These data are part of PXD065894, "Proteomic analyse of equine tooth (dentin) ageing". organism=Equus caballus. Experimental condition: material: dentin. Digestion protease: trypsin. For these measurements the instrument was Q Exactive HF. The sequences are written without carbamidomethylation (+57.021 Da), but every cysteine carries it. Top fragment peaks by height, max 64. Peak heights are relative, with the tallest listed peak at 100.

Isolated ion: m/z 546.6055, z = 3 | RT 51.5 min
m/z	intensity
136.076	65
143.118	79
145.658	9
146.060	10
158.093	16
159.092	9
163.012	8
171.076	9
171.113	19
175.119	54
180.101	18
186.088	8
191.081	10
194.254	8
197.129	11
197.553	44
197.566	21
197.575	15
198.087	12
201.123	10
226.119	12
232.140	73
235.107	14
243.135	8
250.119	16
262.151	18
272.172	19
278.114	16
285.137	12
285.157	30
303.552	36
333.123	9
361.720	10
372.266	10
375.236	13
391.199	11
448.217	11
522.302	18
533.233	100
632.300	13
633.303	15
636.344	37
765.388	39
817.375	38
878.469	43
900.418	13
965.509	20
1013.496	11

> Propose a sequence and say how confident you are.
GLNYIIM[Oxidation]GQVGEDGR, very strong

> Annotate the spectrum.
y1 175.119
y2 232.140
y5 533.233
y6 632.300
y8 817.375
b2 171.113
b3 285.157
b4 448.217
y1-NH3 158.093
y9-CH4SO 900.418
y10-CH4SO 1013.496
a2 143.118
int. GQ 186.088
int. NY-CO 250.119
int. NY 278.114
int. M[Oxidation]GQ 333.123
int. LNY 391.199
Imm-Y 136.076

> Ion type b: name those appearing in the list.
b2, b3 and b4.